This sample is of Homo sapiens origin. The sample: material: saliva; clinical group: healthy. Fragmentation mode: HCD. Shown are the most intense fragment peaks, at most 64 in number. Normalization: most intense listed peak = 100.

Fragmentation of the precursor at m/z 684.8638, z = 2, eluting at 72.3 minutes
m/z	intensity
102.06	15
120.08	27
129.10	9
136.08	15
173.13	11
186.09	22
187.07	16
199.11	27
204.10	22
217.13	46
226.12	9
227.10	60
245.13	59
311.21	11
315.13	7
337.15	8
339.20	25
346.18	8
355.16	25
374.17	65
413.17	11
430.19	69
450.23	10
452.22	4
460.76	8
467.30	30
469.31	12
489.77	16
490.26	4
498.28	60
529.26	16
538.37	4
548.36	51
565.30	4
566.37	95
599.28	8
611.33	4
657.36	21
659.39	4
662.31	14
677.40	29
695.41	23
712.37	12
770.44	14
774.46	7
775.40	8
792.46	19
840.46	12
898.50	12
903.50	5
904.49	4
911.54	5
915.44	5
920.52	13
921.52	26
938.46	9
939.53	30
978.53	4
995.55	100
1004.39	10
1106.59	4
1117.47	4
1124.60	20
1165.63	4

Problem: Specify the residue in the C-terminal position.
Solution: Glycine, G.

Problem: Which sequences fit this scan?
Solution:
  FPEPGAIKVPEQG - 0.99

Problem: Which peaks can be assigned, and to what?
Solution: 102.06 (imm. E), 120.08 (imm. F), 186.09 (y2-H2O), 187.07 (y2-NH3), 199.11 (internal PE-CO), 204.10 (y2), 217.13 (a2), 226.12 (internal PGA), 227.10 (internal PE), 245.13 (b2), 315.13 (y3-H2O), 337.15 (internal PEQ-H2O), 339.20 (internal PGAI), 346.18 (a3), 355.16 (internal PEQ), 374.17 (b3), 413.17 (y4-NH3), 430.19 (y4), 452.22 (internal PEPGA), 467.30 (internal PGAIK), 489.77 (y10-NH3++), 498.28 (y10++), 529.26 (y5), 565.30 (internal PEPGAI), 566.37 (internal PGAIKV), 599.28 (b6), 611.33 (y12++), 657.36 (y6), 712.37 (b7), 770.44 (y7), 840.46 (b8), 898.50 (y9), 911.54 (a9), 921.52 (b9-H2O), 939.53 (b9), 978.53 (y10-NH3), 995.55 (y10), 1106.59 (y11-H2O), 1124.60 (y11), 1165.63 (b11)

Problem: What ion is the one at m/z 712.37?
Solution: Peak m/z 712.37 -> b7: the first 7 residues (FPEPGAI), charge 1+.

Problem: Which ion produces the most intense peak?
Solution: m/z 995.55, ion y10, the last 10 residues (PGAIKVPEQG), charge 1+.

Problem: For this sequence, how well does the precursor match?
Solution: The deviation from the calculated m/z of 684.8615 is +3.3 ppm.